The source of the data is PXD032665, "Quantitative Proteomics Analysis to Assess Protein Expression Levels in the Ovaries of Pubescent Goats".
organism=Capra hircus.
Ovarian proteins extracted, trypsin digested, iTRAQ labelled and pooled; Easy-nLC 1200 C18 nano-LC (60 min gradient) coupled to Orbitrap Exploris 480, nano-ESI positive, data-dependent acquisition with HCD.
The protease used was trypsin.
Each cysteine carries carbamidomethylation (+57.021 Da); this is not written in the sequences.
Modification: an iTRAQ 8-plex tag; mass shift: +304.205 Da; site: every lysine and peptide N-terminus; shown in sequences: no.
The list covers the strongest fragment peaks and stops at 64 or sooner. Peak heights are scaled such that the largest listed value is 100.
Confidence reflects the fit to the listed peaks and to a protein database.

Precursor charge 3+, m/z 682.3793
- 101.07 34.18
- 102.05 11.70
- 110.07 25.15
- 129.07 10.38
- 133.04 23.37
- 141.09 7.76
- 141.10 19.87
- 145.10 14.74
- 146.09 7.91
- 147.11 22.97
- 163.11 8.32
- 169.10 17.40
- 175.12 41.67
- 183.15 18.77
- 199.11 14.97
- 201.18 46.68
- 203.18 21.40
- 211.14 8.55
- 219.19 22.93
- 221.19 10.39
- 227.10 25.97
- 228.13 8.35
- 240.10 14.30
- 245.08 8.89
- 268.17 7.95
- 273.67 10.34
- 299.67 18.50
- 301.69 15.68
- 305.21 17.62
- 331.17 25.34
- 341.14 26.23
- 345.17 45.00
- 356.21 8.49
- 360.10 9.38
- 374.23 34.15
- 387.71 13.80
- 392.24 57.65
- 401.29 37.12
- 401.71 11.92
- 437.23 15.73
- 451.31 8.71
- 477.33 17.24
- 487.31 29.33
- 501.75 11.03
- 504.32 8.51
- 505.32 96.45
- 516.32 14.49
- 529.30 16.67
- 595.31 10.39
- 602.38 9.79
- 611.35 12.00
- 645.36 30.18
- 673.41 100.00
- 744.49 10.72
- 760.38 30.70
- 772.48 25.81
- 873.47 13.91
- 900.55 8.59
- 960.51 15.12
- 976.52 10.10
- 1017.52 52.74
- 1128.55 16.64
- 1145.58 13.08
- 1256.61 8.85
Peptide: SLPAVQQGSLDEDLIR (confidence 99%)
Mods: only the fixed ones
Chemical formula: C81[13C]7H149N24[15N]O30
Matched intensity: 56%
Species: Capra hircus
Measured neutral mass: 2044.116 Da
Order not fixed by the main ion series: none
Identified fragments: 101.07 imm(Q), 102.05 imm(E), 169.10 int PA, 175.12 y1, 183.15 int LP-28, 211.14 int LP, 228.13 int VQ, 245.08 int DE, 268.17 int PAV, 360.10 int DED, 392.24 b1, 401.29 y3, 437.23 y7(2+), 477.33 a2, 487.31 b2-18, 505.32 b2, 516.32 y4, 602.38 b3, 645.36 y5, 673.41 b4, 744.49 a5, 760.38 y6, 772.48 b5, 873.47 y7, 900.55 b6, 960.51 y8, 1017.52 y9, 1128.55 y10-17, 1145.58 y10, 1256.61 y11-17